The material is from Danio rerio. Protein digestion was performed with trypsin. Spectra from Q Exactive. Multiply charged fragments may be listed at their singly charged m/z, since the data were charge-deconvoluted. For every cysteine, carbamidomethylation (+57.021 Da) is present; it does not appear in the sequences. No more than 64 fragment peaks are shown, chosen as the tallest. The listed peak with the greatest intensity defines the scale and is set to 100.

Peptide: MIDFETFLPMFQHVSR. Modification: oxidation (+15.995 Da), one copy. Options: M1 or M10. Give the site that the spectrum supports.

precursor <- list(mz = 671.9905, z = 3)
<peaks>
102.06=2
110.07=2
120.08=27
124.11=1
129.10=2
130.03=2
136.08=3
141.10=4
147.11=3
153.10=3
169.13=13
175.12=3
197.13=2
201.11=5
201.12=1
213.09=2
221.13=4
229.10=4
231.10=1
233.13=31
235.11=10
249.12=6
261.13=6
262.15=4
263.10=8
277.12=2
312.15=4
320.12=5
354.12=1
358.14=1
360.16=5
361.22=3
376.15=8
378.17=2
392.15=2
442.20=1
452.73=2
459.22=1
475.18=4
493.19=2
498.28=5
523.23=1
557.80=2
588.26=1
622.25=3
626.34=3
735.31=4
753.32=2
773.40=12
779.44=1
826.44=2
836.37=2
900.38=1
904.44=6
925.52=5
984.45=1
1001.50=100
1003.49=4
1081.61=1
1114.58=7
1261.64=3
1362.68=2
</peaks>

Ion evidence (b3 at 376.15, y8 at 1001.50 and y9 at 1114.58) fits M1, not M10. The modification is placed on M1, which gives M(ox)IDFETFLPMFQHVSR.

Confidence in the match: confident
Assigned peaks: immonium E 102.06 | immonium H 110.07 | immonium F 120.08 | y1 175.12 | b2-64 197.13 | internal-PM-28 201.11 | internal-ET-18 213.09 | internal-TF-28 221.13 | internal-PM 229.10 | internal-ET 231.10 | a2 233.13 | internal-DF-28 235.11 | internal-TF 249.12 | b2 261.13 | y2 262.15 | internal-DF 263.10 | internal-FE 277.12 | b3-64 312.15 | b3-18 358.14 | internal-FET-18 360.16 | y3 361.22 | b3 376.15 | internal-FET 378.17 | internal-DFE 392.15 | y7^2 452.73 | b4-64 459.22 | internal-DFET 493.19 | y4 498.28 | b4 523.23 | y9^2 557.80 | b5-64 588.26 | y5 626.34 | b6-18 735.31 | b6 753.32 | y6 773.40 | b7 900.38 | y7 904.44 | y8 1001.50 | y9 1114.58 | y10 1261.64